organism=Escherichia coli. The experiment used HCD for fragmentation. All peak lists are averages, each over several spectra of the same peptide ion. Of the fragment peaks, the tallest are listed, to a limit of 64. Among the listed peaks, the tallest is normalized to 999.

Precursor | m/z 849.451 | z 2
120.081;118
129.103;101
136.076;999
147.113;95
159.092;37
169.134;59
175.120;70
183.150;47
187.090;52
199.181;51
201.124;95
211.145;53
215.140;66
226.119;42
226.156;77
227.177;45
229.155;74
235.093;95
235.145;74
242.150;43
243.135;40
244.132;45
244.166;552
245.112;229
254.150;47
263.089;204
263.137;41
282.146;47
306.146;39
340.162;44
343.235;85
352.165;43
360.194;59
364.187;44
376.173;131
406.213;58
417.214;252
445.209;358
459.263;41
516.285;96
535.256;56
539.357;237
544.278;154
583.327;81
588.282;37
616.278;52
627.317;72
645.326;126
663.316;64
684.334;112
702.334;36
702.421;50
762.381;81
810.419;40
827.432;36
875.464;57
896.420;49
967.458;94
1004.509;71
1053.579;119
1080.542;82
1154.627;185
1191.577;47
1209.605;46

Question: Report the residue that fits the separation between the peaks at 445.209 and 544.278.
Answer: gap=99.069; residue=valine (V); residue mass=99.068

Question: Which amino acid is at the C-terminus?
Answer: That is lysine (K).

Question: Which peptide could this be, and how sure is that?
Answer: E(-18.01)GIYVTGFFYPVVPK
Confidence in the match: 99%

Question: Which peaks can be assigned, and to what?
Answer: [(147.113, "y1"), (244.166, "y2"), (343.235, "y3"), (539.357, "y5"), (702.421, "y6"), (1053.579, "y9"), (1154.627, "y10"), (282.146, "b3"), (445.209, "b4"), (544.278, "b5"), (645.326, "b6"), (129.103, "y1-18"), (226.156, "y2-18"), (627.317, "b6-18"), (684.334, "b7-18"), (254.150, "a3"), (417.214, "a4"), (516.285, "a5"), (201.124, "int(VT)"), (235.145, "int(YV-28)"), (263.137, "int(YV)"), (306.146, "int(TGF)"), (352.165, "int(GFF)"), (360.194, "int(YPV)"), (364.187, "int(YVT)"), (459.263, "int(YPVV)"), (120.081, "imm(F)"), (136.076, "imm(Y)")]

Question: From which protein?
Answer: 2-amino-3-ketobutyrate coenzyme A ligase (kbl, P0AB77), residues 348 to 362.

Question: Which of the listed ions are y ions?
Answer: y1, y2, y3, y5, y6, y9 and y10.

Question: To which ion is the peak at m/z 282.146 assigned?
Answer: The signal at m/z 282.146 is annotated b3: the first 3 residues (EGI), charge 1+.

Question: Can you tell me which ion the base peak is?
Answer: Peak at m/z 136.076, assigned imm(Y): the immonium ion of tyrosine.